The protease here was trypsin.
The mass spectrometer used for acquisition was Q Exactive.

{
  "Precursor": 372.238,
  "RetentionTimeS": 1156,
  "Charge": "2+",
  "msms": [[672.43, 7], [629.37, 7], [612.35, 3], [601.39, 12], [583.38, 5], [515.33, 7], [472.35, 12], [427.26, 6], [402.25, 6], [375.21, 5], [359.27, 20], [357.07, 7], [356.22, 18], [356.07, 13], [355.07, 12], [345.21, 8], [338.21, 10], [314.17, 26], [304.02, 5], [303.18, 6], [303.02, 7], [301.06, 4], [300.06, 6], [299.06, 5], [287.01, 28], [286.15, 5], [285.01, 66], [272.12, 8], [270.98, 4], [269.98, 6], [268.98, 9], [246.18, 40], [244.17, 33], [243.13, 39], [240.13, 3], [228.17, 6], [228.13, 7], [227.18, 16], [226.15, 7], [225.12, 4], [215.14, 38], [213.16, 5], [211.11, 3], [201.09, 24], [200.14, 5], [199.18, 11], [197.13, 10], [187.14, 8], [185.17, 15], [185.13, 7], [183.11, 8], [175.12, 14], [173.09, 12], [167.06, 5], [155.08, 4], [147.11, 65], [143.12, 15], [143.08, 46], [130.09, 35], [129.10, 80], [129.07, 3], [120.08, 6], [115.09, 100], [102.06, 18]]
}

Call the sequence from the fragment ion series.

The neutral mass is 742.461 Da for the 2+ precursor at m/z 372.238.

y ions, from the C-terminus, starting at water plus a proton (19.018):
y1 147.11: +128.09 = K
y2 246.18: +99.07 = V
y3 359.27: +113.09 = L/I
y4 472.35: +113.08 = L/I
y5 601.39: +129.04 = E
y6 672.43: +71.04 = A
Spacing between the final y ion and MH+: 71.04 = A

b ions read from the N-terminal end; the starting point is a proton (1.007):
b2 143.08: +142.07 = a gap consistent with A + A
b3 272.12: +129.04 = E

The peptide comes out as AAEILVK, calculated mass 742.459 Da. The masses do not tell L from I, so that choice is not read from the ladders.

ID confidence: 0.99
Labelled peaks: a2 = 115.09 | y1-H2O = 129.10 | y1 = 147.11 | b2 = 143.08 | y2 = 246.18 | y1-NH3 = 130.09 | internal AEI = 314.17 | y3 = 359.27 | internal EIL = 356.22 | imm. E = 102.06 | y5 = 601.39 | y4 = 472.35 | internal EIL-H2O = 338.21 | b3 = 272.12 | y6 = 672.43 | internal AEIL = 427.26 | y2-H2O = 228.17 | y5-H2O = 583.38